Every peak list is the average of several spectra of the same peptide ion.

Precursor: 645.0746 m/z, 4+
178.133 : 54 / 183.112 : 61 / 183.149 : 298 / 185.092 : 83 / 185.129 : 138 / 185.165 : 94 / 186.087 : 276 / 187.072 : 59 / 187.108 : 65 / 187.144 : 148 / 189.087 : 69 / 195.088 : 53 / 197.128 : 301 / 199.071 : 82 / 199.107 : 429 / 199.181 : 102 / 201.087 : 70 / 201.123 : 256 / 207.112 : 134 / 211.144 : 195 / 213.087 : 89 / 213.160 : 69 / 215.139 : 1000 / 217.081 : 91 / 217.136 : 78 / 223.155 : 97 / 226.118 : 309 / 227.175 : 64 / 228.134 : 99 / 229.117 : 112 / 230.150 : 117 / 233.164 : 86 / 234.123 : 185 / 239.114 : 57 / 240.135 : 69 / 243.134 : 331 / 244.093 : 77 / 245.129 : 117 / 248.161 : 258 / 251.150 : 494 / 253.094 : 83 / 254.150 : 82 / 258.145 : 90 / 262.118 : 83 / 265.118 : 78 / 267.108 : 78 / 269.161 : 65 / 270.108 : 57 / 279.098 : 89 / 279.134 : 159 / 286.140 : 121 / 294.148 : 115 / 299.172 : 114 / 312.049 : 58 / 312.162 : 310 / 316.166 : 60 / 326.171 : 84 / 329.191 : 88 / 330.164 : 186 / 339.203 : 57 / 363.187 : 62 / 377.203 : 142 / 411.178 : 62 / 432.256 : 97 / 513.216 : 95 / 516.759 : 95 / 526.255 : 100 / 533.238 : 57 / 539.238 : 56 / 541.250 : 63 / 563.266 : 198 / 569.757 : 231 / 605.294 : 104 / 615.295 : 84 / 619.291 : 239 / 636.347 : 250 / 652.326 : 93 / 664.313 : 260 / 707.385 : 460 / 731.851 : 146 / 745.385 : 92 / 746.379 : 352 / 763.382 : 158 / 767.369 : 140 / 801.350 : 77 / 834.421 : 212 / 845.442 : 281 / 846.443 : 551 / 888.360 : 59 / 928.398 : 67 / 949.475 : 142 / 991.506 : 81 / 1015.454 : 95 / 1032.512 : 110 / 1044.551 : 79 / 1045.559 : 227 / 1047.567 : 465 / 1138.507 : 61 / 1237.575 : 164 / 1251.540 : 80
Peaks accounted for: [(377.203, "y3"), (563.266, "y5"), (664.313, "y6"), (763.382, "y7"), (834.421, "y8"), (1044.551, "y10"), (251.150, "b2"), (411.178, "b3"), (539.238, "b4"), (652.326, "b5"), (541.250, "b8²⁺"), (1138.507, "b9"), (569.757, "b9²⁺"), (1237.575, "b10"), (619.291, "b10²⁺"), (731.851, "b12²⁺"), (767.369, "b13²⁺"), (258.145, "y2-H2O"), (223.155, "a2"), (254.150, "int(GVP)")]
Call: IHC[Carbamidomethyl]QIYEHGVPQAPLAVTGETEK
Conf.: 99%
Mods: carbamidomethylation on C3 | Monoisotopic mass: 2576.2693 Da | Matched intensity: 20%

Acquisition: Biological source: Escherichia coli. Fragmentation used: HCD.